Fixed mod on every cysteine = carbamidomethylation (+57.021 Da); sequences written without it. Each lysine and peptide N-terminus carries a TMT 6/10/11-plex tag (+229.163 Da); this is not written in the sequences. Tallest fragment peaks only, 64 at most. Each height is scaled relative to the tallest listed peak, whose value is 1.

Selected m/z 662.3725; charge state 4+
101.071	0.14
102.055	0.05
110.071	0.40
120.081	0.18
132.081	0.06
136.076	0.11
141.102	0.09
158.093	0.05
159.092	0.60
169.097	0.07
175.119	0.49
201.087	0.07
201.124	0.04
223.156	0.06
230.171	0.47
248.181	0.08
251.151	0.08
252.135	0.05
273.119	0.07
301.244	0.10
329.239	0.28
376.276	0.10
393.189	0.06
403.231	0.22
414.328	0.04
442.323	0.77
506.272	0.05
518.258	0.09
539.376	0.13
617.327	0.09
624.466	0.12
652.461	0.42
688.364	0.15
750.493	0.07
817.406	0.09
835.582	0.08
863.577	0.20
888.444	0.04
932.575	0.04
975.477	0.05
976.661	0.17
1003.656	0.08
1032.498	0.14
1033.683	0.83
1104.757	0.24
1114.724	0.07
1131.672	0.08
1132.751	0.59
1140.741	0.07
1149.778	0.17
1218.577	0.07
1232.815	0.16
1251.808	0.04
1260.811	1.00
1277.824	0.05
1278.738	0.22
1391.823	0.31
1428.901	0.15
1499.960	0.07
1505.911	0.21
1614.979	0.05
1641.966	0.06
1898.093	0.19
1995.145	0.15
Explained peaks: immonium Q 101.071; immonium E 102.055; immonium Y 136.076; int PA-CO 141.102; y1-NH3 158.093; immonium W 159.092; int PA 169.097; y1 175.119; int AE 201.087; intact tag 230.171; y2-NH3 273.119; y3 403.231; y4 518.258; y5 617.327; y6 688.364; b2 750.493; y7 817.406; a3 835.582; b3 863.577; y8 888.444; y9 975.477; b4 976.661; y10 1032.498; b5 1033.683; a6 1104.757; b6 1132.751; y11 1218.577; a7 1232.815; b7 1260.811; b9 1428.901; b10 1614.979
Assignment: KYLLGVQPAWGSAEAVDIDR
Assignment confidence: very strong
Formula: C115[13C]8H194N28[15N]2O34
Theoretical neutral mass: 2645.4583 Da
Precursor error: +1.0 ppm
Intensity explained: 58%
Bond coverage: 16 of 19
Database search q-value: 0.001
From protein: Mitochondrial-processing peptidase subunit alpha (PMPCA, Q10713)
Residues: 269-288
Taxon: Homo sapiens

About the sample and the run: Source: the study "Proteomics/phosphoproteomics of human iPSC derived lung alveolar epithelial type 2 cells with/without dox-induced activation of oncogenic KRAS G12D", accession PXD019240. Sample origin: Homo sapiens. Protein digestion was performed with trypsin. Recorded on Q Exactive HF-X. Where isotope peaks gave a fragment's charge, it was converted to its singly charged m/z.